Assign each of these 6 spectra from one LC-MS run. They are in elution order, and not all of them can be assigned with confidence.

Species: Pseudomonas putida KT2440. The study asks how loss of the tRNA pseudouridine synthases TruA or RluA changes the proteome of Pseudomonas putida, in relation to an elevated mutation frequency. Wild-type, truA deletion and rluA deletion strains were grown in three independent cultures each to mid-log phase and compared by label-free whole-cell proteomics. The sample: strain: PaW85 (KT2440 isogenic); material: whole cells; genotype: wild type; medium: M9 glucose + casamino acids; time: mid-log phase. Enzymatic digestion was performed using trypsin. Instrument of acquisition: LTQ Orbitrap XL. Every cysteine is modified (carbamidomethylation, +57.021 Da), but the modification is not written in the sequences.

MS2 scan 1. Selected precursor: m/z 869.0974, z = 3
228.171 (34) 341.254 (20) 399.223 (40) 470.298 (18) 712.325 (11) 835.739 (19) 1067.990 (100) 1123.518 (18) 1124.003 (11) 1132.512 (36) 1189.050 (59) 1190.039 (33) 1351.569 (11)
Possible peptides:
1. VKIEPVEHHLAHASSAYHCSGFK selected as M+1 (confidence 60%)
Peak annotations:
ion	m/z
y12	1351.569
y19++	1067.990
y20++	1132.512
y21++	1189.050
y22+++	835.739
b2	228.171
b3	341.254
b4	470.298
y20-H2O++	1123.518
y20-NH3++	1124.003

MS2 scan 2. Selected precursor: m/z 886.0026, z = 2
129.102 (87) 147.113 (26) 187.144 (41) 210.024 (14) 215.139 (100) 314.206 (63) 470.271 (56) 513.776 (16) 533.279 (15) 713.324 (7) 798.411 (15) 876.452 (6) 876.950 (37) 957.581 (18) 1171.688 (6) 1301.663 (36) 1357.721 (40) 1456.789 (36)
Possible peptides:
1. TLVVDADVVQGDKLVAK selected as M+1 (confidence 90%)
Bond coverage: 6 of 16
Peak annotations:
ion	m/z
y1	147.113
y9	957.581
y11	1171.688
y13	1357.721
y14	1456.789
b2	215.139
b3	314.206
y1-H2O	129.102
a2	187.144

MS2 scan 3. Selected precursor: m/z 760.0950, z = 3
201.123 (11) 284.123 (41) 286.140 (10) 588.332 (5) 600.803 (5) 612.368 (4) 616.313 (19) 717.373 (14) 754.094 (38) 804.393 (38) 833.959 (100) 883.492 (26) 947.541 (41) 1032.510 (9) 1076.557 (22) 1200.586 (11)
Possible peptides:
1. EVGVKVPVVVRLEGNN(+0.98)AELGAK (confidence 35%)
2. EVGVKVPVVVRLEGN(+0.98)NAELGAK (confidence 20%)
Peak annotations for the leading candidate:
ion	m/z
y6	588.332
y16++	833.959
y17++	883.492
y18++	947.541
b3	286.140
b6	612.368
a2	201.123
precursor-H2O+++	754.094

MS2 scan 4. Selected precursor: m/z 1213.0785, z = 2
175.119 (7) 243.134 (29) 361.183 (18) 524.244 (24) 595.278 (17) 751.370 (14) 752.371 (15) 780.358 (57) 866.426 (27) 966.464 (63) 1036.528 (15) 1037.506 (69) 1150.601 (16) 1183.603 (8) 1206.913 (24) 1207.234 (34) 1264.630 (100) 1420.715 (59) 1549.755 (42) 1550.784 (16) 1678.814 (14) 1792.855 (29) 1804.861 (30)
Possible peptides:
1. ELLFENEEGVNLASVNAAYGER selected as M+1 (confidence 55%)
2. ELLFEN(+0.98)EEGVNLASVNAAYGER (confidence 30%)
Peak annotations for the leading candidate:
ion	m/z
y1	175.119
y3	361.183
y4	524.244
y5	595.278
y7	780.358
y9	966.464
y10	1037.506
y11	1150.601
y12	1264.630
y14	1420.715
y15	1549.755
y16	1678.814
y17	1792.855
b2	243.134

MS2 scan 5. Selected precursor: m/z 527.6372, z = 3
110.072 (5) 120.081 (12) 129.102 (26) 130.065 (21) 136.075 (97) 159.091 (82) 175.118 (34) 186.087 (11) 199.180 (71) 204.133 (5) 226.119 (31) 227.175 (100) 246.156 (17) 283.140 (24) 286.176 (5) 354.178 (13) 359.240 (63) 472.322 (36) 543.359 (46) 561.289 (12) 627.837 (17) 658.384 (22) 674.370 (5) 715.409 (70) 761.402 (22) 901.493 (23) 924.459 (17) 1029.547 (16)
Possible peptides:
1. LLVPQGAWGDALIAR selected as M+1 (confidence 70%)
2. LLVPQGAWGDALLAR selected as M+1 (confidence 30%)
Peak annotations for the leading candidate:
ion	m/z
y1	175.118
y2	246.156
y3	359.240
y4	472.322
y5	543.359
y6	658.384
y7	715.409
y8	901.493
y10	1029.547
y12++	627.837
b2	227.175
a2	199.180
internal QG	186.087
internal PQ	226.119
internal PQG	283.140
internal PQGA	354.178
imm. W	159.091

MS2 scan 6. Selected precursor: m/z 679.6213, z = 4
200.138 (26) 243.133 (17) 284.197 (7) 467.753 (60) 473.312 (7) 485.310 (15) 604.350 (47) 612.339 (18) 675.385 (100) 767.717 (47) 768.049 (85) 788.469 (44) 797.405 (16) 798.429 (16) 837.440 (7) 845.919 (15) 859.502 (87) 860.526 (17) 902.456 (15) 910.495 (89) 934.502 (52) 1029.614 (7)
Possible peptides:
1. GQIKPGDTLIEATSGNTGIALAMAAAIK selected as M+3 (confidence 85%)
Bond coverage: 9 of 27
Peak annotations:
ion	m/z
y5	473.312
y6	604.350
y7	675.385
y8	788.469
y9	859.502
y11	1029.614
b8	797.405
b9	910.495
b12++	612.339
internal IE	243.133